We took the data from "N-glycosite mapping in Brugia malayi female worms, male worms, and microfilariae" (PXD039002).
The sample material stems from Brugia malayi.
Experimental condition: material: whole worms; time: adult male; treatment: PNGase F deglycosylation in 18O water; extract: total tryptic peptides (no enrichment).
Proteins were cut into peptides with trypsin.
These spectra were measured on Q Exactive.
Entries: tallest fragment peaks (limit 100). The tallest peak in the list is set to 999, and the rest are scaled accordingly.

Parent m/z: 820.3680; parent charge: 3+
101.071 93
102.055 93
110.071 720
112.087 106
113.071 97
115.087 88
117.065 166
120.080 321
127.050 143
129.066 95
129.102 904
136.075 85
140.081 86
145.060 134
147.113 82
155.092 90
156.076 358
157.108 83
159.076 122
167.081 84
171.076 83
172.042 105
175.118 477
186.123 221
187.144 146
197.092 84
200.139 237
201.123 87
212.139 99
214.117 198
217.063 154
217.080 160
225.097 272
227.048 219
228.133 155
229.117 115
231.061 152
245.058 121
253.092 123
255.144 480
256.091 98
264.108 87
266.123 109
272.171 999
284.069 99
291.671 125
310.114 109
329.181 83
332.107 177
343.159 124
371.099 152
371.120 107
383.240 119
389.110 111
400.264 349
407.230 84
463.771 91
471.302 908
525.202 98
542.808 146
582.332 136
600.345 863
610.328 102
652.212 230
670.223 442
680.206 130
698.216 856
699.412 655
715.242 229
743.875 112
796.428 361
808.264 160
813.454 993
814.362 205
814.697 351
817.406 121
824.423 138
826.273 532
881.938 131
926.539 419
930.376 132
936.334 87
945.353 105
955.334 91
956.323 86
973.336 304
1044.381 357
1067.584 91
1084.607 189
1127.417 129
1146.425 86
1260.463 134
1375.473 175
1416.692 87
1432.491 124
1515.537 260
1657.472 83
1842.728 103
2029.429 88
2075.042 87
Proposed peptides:
  C[Pyro-carbamidomethyl]TGSGDHQFATDDGTLNVEAKPR - 75%
Neutral mass: 2458.082 Da
Peaks accounted for:
ion	m/z
imm. Q	101.071
imm. E	102.055
imm. H	110.071
imm. R-NH3	112.087
int GS-CO	117.065
imm. F	120.080
int GS-H2O	127.050
int GS	145.060
y1-H2O	157.108
int TG	159.076
y1	175.118
int NV-CO	186.123
int AK	200.139
int VE-CO	201.123
int NV	214.117
a2	217.063
int TD	217.080
int DH-CO	225.097
b2-H2O	227.048
int LN	228.133
int VE	229.117
int DD	231.061
b2	245.058
int DH	253.092
y2-NH3	255.144
int HQ	266.123
y2	272.171
b3-H2O	284.069
y5-H2O++	291.671
int GDH	310.114
int TLN	329.181
int TDD	332.107
int NVE	343.159
b4-H2O	371.099
y3-NH3	383.240
b4	389.110
y3	400.264
y7++	407.230
y8++	463.771
y4	471.302
y10++	542.808
y5-H2O	582.332
y5	600.345
a7	670.223
b7-H2O	680.206
b7	698.216
y6	699.412
y14++	743.875
y7-NH3	796.428
b8-H2O	808.264
y7	813.454
precursor-H2O+++	814.362
precursor-NH3+++	814.697
y15++	817.406
b8	826.273
y8	926.539
b18++	930.376
a9	945.353
b9-H2O	955.334
b9-NH3	956.323
b9	973.336
b10	1044.381
y10-NH3	1067.584
y10	1084.607
b11-H2O	1127.417
b12	1260.463
b13	1375.473
b14	1432.491
b15-H2O	1515.537
b18-NH3	1842.728